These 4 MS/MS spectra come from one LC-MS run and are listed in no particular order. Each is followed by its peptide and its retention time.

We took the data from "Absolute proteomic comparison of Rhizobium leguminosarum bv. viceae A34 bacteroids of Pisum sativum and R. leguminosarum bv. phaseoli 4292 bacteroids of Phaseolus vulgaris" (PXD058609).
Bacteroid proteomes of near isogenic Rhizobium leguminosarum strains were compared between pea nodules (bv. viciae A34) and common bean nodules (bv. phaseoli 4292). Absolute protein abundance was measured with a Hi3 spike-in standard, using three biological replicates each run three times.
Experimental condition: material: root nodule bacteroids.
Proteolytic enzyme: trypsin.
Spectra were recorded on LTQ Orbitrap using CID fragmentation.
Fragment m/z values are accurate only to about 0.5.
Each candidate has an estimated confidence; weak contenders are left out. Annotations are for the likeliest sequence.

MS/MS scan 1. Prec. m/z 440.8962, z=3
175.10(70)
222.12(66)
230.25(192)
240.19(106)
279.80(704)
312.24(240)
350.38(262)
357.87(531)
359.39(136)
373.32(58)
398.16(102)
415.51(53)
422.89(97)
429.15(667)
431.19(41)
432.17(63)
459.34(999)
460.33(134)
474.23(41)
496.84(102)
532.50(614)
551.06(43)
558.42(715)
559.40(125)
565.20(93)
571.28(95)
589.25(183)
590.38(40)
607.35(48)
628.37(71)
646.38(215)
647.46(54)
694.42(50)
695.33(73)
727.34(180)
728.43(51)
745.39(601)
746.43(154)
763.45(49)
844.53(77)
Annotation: 175.10 = y1+, 230.25 = a2+ or y3++, 240.19 = b2-H2O+, 279.80 = y4++, 312.24 = y2+, 357.87 = y6++, 373.32 = b7-H2O++, 398.16 = y10+++, 415.51 = y7++, 422.89 = b8-H2O++, 459.34 = y3+, 460.33 = y3+ isotope, 474.23 = b4-H2O+, 532.50 = y9++, 558.42 = y4+, 559.40 = y4+ isotope, 565.20 = b10-H2O++ or b10-NH3++, 589.25 = b5-H2O+, 590.38 = b5-H2O+ isotope, 607.35 = b5+, 646.38 = b6-H2O+, 647.46 = b6-H2O+ isotope, 745.39 = b7-H2O+, 746.43 = b7-H2O+ isotope, 763.45 = b7+, 844.53 = b8-H2O+
Top candidate: EKAYDGVVFHR
Estimated confidence: 0.99
Lower-ranked matches: n/a
RT (min): 44.9

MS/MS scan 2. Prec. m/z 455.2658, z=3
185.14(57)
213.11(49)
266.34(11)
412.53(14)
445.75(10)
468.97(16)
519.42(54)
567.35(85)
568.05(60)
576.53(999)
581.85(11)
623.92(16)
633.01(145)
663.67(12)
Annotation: 185.14 = a2+, 213.11 = b2+, 519.42 = y8++, 567.35 = y9-H2O++, 576.53 = y9++, 633.01 = y10++
Top candidate: VLNTLLFEMKR
Estimated confidence: 0.99
Lower-ranked matches: n/a
RT (min): 70.3

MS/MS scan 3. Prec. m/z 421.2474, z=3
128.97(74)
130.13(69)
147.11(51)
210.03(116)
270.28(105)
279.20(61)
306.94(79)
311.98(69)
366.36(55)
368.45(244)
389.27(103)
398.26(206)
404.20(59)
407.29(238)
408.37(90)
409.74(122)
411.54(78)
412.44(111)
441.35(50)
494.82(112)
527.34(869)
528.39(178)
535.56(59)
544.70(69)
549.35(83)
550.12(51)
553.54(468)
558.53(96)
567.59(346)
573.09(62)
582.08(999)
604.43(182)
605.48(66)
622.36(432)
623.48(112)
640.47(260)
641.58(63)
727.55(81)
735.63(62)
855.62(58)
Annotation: 147.11 = y1+, 270.28 = b2+, 368.45 = y6++, 389.27 = y3-H2O+, 398.26 = b3+, 407.29 = y3+, 408.37 = y3+ isotope, 527.34 = b4+, 528.39 = b4+ isotope, 549.35 = b9-H2O++, 553.54 = y9++, 558.53 = b9++, 604.43 = y5-H2O+, 605.48 = y5-H2O+ isotope, 622.36 = y5+, 623.48 = y5+ isotope, 640.47 = b5+, 641.58 = b5+ isotope, 727.55 = b6+, 735.63 = y6+, 855.62 = b7+
Top candidate: RLQEISKPYK
Estimated confidence: 0.99
Lower-ranked matches: n/a
RT (min): 35.9

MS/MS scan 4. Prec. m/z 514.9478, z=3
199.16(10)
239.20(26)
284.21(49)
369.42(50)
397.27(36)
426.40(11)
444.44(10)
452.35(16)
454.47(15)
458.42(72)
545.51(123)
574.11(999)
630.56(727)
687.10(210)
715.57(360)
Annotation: 284.21 = b3+, 397.27 = b4+, 444.44 = y3+, 458.42 = y12+++, 545.51 = y9++, 574.11 = y10++, 630.56 = y11++, 687.10 = y12++, 715.57 = y13++
Top candidate: IGILGGENETDRLR
Estimated confidence: 0.99
Lower-ranked matches: n/a
RT (min): 57.0